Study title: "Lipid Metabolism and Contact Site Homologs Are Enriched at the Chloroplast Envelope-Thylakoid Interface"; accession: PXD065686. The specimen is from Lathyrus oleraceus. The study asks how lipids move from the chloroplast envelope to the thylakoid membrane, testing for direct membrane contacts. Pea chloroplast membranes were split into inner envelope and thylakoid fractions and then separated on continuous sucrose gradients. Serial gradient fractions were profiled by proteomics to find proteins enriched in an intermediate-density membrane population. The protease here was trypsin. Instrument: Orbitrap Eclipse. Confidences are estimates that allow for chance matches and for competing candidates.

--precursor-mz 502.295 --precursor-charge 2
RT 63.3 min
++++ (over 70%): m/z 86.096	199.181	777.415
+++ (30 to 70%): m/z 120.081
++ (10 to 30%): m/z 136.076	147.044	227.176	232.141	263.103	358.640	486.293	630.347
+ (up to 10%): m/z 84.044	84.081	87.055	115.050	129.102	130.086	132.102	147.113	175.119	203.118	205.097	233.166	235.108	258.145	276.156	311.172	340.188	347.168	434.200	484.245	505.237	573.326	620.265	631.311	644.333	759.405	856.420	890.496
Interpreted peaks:
- 84.044: imm(E-H2O)
- 84.081: imm(K-NH3)
- 86.096: imm(L/I)
- 120.081: imm(F)
- 129.102: y(1)-H2O+
- 130.086: y(1)-NH3+
- 147.113: y(1)+
- 199.181: a(2)+
- 205.097: FG internal
- 227.176: b(2)+
- 258.145: y(2)-H2O+
- 276.156: y(2)+
- 340.188: PLE internal
- 486.293: y(4)+
- 573.326: y(5)+
- 630.347: y(6)+
- 759.405: y(7)-H2O+
- 777.415: y(7)+
- 890.496: y(8)+
Leading candidate: IIFGSPLEK
Estimated confidence: 99%
Modifications: none
Matched intensity: 73%
Cleavages seen: 7 of 8
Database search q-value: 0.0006
Source protein: Protein root UVB sensitive 5 (KIW84_034206, A0A9D4Y0P6)
Organism: Pisum sativum
Residues the ladder does not order: P6-L7